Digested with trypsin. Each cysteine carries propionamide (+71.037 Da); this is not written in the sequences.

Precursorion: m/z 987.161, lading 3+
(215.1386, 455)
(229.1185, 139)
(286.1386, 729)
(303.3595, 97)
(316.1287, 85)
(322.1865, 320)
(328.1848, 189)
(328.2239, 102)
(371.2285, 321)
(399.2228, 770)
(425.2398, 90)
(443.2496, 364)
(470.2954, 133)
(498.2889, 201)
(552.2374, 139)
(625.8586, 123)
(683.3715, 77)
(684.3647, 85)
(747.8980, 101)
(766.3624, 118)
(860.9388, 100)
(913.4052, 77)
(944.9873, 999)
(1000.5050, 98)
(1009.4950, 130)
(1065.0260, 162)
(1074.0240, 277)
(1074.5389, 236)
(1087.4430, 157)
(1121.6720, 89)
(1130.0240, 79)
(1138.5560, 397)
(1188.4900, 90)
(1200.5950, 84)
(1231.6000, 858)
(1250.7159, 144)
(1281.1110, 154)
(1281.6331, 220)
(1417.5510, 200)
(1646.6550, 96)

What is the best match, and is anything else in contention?
1. AVDLVWEEEPAPEEDEPLLLQRPER (prob. 99%)

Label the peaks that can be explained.
y16++ at 944.9873, y20++ at 1231.6000, b4 at 399.2228, b3 at 286.1386, y19++ at 1138.5560, a4 at 371.2285, y18++ at 1074.0240, b5 at 498.2889, int(VDL) at 328.1848, y18-H2O++ at 1065.0260, y21++ at 1281.1110, y10 at 1250.7159, int(DL) at 229.1185, a5 at 470.2954, y17++ at 1009.4950, y10++ at 625.8586, y12++ at 747.8980, y14++ at 860.9388, y17-H2O++ at 1000.5050, y9 at 1121.6720, b6 at 684.3647, int(WE) at 316.1287, y19-NH3++ at 1130.0240, y11++ at 683.3715

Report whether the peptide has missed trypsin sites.
Zero missed sites.

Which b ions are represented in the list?
b3, b4, b5 and b6.